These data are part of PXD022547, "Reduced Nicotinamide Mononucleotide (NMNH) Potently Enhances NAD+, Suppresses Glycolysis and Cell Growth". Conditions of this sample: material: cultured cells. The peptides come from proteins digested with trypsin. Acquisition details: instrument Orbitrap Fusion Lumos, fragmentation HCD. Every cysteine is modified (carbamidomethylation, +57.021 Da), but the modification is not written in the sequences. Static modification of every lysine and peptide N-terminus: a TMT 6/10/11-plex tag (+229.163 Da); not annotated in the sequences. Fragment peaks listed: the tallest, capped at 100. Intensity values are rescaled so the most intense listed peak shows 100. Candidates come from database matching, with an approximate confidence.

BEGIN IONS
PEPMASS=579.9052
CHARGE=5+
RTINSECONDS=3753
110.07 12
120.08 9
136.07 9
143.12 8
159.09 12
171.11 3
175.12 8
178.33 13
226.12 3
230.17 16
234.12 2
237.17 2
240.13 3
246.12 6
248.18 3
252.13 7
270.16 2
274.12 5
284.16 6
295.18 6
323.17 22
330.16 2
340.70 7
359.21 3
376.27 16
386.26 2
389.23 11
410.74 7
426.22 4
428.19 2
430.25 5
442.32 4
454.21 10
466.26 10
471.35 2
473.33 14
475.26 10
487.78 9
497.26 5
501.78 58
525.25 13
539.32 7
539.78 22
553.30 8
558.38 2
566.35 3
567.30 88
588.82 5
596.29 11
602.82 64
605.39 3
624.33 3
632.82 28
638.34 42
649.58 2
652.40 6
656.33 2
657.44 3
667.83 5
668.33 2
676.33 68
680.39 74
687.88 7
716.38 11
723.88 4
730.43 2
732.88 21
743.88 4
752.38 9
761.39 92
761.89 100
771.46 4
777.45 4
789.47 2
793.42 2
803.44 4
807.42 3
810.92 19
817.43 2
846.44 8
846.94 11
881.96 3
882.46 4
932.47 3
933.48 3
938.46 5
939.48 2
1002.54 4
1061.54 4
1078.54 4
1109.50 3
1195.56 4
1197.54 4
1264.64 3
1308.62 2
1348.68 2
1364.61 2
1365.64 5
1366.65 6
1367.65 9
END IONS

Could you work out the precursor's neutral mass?
Multiplying (m/z − 1.00728) by 5 gives a neutral mass of 2894.490 Da.

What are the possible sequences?
EAHLPPGAMAAVGLSWEECKQR
Conf.: 99%

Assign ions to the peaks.
mz,ion
761.89,y10^2+ iso1
761.39,y10^2+
567.30,b3
680.39,b4
676.33,y8^2+
602.82,b10^2+
501.78,b8^2+
638.34,b11^2+
632.82,y7^2+
323.17,int. PPGA
539.78,y6^2+
732.88,y9^2+
810.92,y11^2+
230.17,whole tag
525.25,int. PPGAMA
110.07,H immonium
159.09,W immonium
846.94,y12^2+ iso1
389.23,b5^2+
716.38,b13^2+
454.21,int. PPGAM
466.26,b7^2+
475.26,y5^2+
752.38,y10-18^2+
175.12,y1
143.12,int. AV-28
846.44,y12^2+
410.74,y4^2+
252.13,int. PPG
340.70,b4^2+
687.88,b12^2+
284.16,b3^2+
246.12,int. SW-28
652.40,a4
274.12,int. SW
430.25,b2
882.46,y13^2+ iso1
1078.54,y6
723.88,y9-18^2+
777.45,b5
803.44,y4-17
226.12,int. PGA
933.48,y5-17 iso1
932.47,y5-17
881.96,y13^2+
1264.64,y7
359.21,b1
171.11,int. AV
428.19,int. PGAMA

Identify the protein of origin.
Fatty acid synthase (FASN, P49327), residues 612 to 633.